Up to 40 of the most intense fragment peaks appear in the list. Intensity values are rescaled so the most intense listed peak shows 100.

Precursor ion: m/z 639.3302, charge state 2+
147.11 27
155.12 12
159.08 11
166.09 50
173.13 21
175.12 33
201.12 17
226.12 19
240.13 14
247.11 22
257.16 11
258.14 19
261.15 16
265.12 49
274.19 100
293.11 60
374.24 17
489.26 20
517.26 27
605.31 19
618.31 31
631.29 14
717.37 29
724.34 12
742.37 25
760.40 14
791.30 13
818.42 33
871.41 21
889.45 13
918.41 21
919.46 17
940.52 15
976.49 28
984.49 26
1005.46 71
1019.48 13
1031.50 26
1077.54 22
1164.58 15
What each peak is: 147.11 -> y1, 173.13 -> a2, 201.12 -> b2, 257.16 -> y2-H2O, 258.14 -> y2-NH3, 374.24 -> y3, 489.26 -> y4, 618.31 -> y5, 717.37 -> y6, 818.42 -> y7, 919.46 -> y8, 976.49 -> y9, 1077.54 -> y10, 1164.58 -> y11
Candidates:
1. LSTGTTVEDVQK: 0.99
Error: -4.1 ppm | Explained intensity: 30% | Source protein: Pleckstrin homology-like domain family B member 2 (PHLDB2, Q86SQ0) | Residues: 467-478 | Species: Homo sapiens | Precursor neutral mass: 1276.646 Da | Order not shown by the fragments: V10-Q11

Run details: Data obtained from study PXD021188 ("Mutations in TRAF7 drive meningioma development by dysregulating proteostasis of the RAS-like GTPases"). Sample from Homo sapiens. Experimental condition: material: primary meningeal cells; extract: tryptic digest, total proteome. Proteolytic enzyme: trypsin. What were the spectra measured on? Q Exactive HF.